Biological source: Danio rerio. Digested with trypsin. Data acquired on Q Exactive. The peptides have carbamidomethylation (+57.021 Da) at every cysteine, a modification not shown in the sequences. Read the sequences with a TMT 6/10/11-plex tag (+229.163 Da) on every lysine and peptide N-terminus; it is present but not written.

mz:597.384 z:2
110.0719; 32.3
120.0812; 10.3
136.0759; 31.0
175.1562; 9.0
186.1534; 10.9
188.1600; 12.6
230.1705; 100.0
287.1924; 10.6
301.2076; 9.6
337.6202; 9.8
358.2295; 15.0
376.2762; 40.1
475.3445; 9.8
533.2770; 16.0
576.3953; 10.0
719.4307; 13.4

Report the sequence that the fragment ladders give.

The precursor is at m/z 597.384, its charge is 2+, and its neutral mass is 1192.753 Da.

The y-ion series, read from the C-terminus, with a start of 19.018 (water plus a proton):
y1 376.2762: +357.2584 = K(+229.16)
y2 475.3445: +99.0683 = V
y3 576.3953: +101.0508 = T
Final y -> MH+: 617.37 = a gap of unknown composition

Reading from the N-terminal end, the b series starts at a proton (1.007):
b1 287.1924: +286.1851 = G with the terminal +229.16
b2 358.2295: +71.0371 = A
b? 719.4307: +361.2012 = a gap of unknown composition
MH+ less water exceeds the last b ion by 456.32, corresponding to a gap consistent with K(+229.16) + V

From b 358.2295, y 576.3953 and the neutral mass: 260.14 = a gap consistent with F + L/I

These singly charged ions give only part of the sequence: GA[gap 260.14]TVK.

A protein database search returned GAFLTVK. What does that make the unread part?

FL weighs 260.152, for the gap of 260.14.
Whole peptide: calculated 1192.759 Da, measured 1192.753.

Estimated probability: 99%
Ions assigned:
120.0812: F immonium
230.1705: whole tag
287.1924: b1
358.2295: b2
376.2762: y1
475.3445: y2
576.3953: y3
719.4307: b5